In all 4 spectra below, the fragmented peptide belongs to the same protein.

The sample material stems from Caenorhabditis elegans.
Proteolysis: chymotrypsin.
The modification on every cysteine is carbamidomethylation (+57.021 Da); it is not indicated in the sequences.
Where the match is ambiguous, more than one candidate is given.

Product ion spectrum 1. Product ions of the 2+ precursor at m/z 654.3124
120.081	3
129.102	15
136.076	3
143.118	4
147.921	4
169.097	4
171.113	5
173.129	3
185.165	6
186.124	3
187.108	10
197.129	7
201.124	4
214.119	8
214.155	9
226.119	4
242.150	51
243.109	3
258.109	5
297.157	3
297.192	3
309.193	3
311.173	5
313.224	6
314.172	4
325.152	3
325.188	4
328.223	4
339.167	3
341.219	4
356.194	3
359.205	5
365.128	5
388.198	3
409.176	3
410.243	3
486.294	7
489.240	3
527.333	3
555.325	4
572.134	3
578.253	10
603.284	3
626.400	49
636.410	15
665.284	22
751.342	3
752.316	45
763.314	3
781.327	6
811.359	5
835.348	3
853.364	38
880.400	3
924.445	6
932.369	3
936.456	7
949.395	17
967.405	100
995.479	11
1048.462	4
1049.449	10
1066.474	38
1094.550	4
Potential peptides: {"AGIVNTSSGRCW": "99%"}
Peak annotations:
120.081	3	n/a
129.102	15	n/a
136.076	3	n/a
143.118	4	internal-GI-CO
147.921	4	n/a
169.097	4	n/a
171.113	5	internal-GI
173.129	3	n/a
185.165	6	n/a
186.124	3	internal-VN-CO
187.108	10	n/a
197.129	7	n/a
201.124	4	n/a
214.119	8	internal-VN
214.155	9	a3
226.119	4	n/a
242.150	51	b3
243.109	3	n/a
258.109	5	n/a
297.157	3	n/a
297.192	3	n/a
309.193	3	n/a
311.173	5	n/a
313.224	6	a4
314.172	4	n/a
325.152	3	n/a
325.188	4	n/a
328.223	4	n/a
339.167	3	n/a
341.219	4	b4
356.194	3	n/a
359.205	5	n/a
365.128	5	y2
388.198	3	internal-SSGR
409.176	3	n/a
410.243	3	n/a
486.294	7	n/a
489.240	3	n/a
527.333	3	n/a
555.325	4	n/a
572.134	3	n/a
578.253	10	y4
603.284	3	n/a
626.400	49	n/a
636.410	15	n/a
665.284	22	y5
751.342	3	n/a
752.316	45	y6
763.314	3	n/a
781.327	6	n/a
811.359	5	n/a
835.348	3	y7-H2O
853.364	38	y7
880.400	3	n/a
924.445	6	n/a
932.369	3	n/a
936.456	7	n/a
949.395	17	y8-H2O
967.405	100	y8
995.479	11	n/a
1048.462	4	y9-H2O
1049.449	10	y9-NH3
1066.474	38	y9
1094.550	4	n/a

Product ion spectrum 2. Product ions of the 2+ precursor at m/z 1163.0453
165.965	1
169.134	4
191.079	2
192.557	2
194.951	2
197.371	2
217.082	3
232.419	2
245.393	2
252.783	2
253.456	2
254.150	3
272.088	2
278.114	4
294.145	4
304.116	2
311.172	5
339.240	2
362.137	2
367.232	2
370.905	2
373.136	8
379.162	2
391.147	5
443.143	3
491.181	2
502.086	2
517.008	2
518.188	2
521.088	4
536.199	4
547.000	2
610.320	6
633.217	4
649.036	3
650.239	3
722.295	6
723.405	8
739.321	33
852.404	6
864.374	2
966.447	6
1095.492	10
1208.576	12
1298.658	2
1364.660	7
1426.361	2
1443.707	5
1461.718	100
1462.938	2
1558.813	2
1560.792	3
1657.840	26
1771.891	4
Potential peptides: {"SSDTYNPVPGVIENIPSCRGY": "99%"}
Peak annotations:
165.965	1	n/a
169.134	4	n/a
191.079	2	n/a
192.557	2	n/a
194.951	2	n/a
197.371	2	n/a
217.082	3	internal-DT
232.419	2	n/a
245.393	2	n/a
252.783	2	n/a
253.456	2	n/a
254.150	3	internal-VPG
272.088	2	b3-H2O
278.114	4	internal-YN
294.145	4	n/a
304.116	2	internal-SDT
311.172	5	internal-NPV
339.240	2	n/a
362.137	2	n/a
367.232	2	internal-PGVI
370.905	2	n/a
373.136	8	b4-H2O
379.162	2	internal-TYN
391.147	5	b4
443.143	3	n/a
491.181	2	n/a
502.086	2	n/a
517.008	2	n/a
518.188	2	n/a
521.088	4	n/a
536.199	4	b5-H2O
547.000	2	n/a
610.320	6	internal-PGVIEN
633.217	4	n/a
649.036	3	n/a
650.239	3	b6-H2O
722.295	6	y6-NH3
723.405	8	n/a
739.321	33	y6
852.404	6	y7
864.374	2	b8
966.447	6	y8
1095.492	10	y9
1208.576	12	y10
1298.658	2	n/a
1364.660	7	y12
1426.361	2	n/a
1443.707	5	y13-H2O
1461.718	100	y13
1462.938	2	n/a
1558.813	2	n/a
1560.792	3	y14
1657.840	26	y15
1771.891	4	y16

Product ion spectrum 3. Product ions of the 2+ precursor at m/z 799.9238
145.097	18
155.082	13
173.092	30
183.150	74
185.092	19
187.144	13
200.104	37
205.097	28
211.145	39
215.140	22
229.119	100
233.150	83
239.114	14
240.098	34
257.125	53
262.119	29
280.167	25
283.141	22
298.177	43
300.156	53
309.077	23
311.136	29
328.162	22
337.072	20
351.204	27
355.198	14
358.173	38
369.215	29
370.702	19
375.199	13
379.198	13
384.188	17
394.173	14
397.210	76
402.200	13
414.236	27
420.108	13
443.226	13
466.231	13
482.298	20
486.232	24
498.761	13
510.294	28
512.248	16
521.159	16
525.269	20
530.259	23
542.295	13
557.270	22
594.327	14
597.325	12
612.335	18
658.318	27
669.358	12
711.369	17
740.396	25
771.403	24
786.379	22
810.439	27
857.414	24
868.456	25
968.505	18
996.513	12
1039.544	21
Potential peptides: {"IDAPISGGVTGAQQATL": "99%"}
Peak annotations:
145.097	18	n/a
155.082	13	n/a
173.092	30	n/a
183.150	74	n/a
185.092	19	n/a
187.144	13	n/a
200.104	37	n/a
205.097	28	n/a
211.145	39	n/a
215.140	22	y2-H2O
229.119	100	b2
233.150	83	y2
239.114	14	n/a
240.098	34	n/a
257.125	53	internal-GAQ
262.119	29	n/a
280.167	25	internal-PIS-H2O
283.141	22	n/a
298.177	43	internal-PIS
300.156	53	b3
309.077	23	n/a
311.136	29	n/a
328.162	22	internal-AQQ
337.072	20	n/a
351.204	27	n/a
355.198	14	internal-PISG
358.173	38	internal-TGAQ
369.215	29	a4
370.702	19	n/a
375.199	13	n/a
379.198	13	b4-H2O
384.188	17	n/a
394.173	14	n/a
397.210	76	b4
402.200	13	n/a
414.236	27	y4-H2O
420.108	13	n/a
443.226	13	n/a
466.231	13	n/a
482.298	20	a5
486.232	24	n/a
498.761	13	n/a
510.294	28	b5
512.248	16	n/a
521.159	16	n/a
525.269	20	n/a
530.259	23	n/a
542.295	13	y5-H2O
557.270	22	n/a
594.327	14	n/a
597.325	12	b6
612.335	18	n/a
658.318	27	n/a
669.358	12	n/a
711.369	17	b8
740.396	25	n/a
771.403	24	y8-H2O
786.379	22	n/a
810.439	27	b9
857.414	24	n/a
868.456	25	n/a
968.505	18	b11
996.513	12	n/a
1039.544	21	b12

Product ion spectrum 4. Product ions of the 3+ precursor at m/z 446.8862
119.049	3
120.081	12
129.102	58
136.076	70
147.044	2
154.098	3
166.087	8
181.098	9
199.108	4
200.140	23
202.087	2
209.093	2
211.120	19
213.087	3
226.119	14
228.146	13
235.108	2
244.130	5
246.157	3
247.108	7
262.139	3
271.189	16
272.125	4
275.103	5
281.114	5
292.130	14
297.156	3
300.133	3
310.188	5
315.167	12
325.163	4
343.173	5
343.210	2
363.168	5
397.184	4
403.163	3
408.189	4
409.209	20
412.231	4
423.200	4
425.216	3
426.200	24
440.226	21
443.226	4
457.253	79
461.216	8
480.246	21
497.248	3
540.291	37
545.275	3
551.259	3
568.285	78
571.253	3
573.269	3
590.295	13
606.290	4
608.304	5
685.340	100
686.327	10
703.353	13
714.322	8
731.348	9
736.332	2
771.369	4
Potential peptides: {"ARDPQYQAKDF": "99%"}
Peak annotations:
119.049	3	n/a
120.081	12	imm. F
129.102	58	n/a
136.076	70	imm. Y
147.044	2	n/a
154.098	3	n/a
166.087	8	y1
181.098	9	n/a
199.108	4	n/a
200.140	23	n/a
202.087	2	n/a
209.093	2	n/a
211.120	19	b2-NH3
213.087	3	n/a
226.119	14	n/a
228.146	13	b2
235.108	2	n/a
244.130	5	n/a
246.157	3	n/a
247.108	7	n/a
262.139	3	n/a
271.189	16	n/a
272.125	4	n/a
275.103	5	n/a
281.114	5	y2
292.130	14	n/a
297.156	3	n/a
300.133	3	n/a
310.188	5	n/a
315.167	12	internal-AKD
325.163	4	b3-H2O
343.173	5	b3
343.210	2	n/a
363.168	5	internal-YQA
397.184	4	n/a
403.163	3	n/a
408.189	4	n/a
409.209	20	y3
412.231	4	a4
423.200	4	b4-NH3
425.216	3	n/a
426.200	24	n/a
440.226	21	b4
443.226	4	internal-QAKD
457.253	79	n/a
461.216	8	n/a
480.246	21	y4
497.248	3	internal-RDPQ
540.291	37	a5
545.275	3	n/a
551.259	3	b5-NH3
568.285	78	b5
571.253	3	n/a
573.269	3	n/a
590.295	13	y5-H2O
606.290	4	n/a
608.304	5	y5
685.340	100	n/a
686.327	10	n/a
703.353	13	a6
714.322	8	b6-NH3
731.348	9	b6
736.332	2	n/a
771.369	4	y6

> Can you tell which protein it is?
Probable 3-hydroxyisobutyrate dehydrogenase, mitochondrial (B0250.5, Q9XTI0).

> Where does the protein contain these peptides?
IDAPISGGVTGAQQATL (117-133), AGIVNTSSGRCW (204-215), SSDTYNPVPGVIENIPSCRGY (216-236), ARDPQYQAKDF (277-287).

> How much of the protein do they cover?
Covered residues: 61/299 (20%).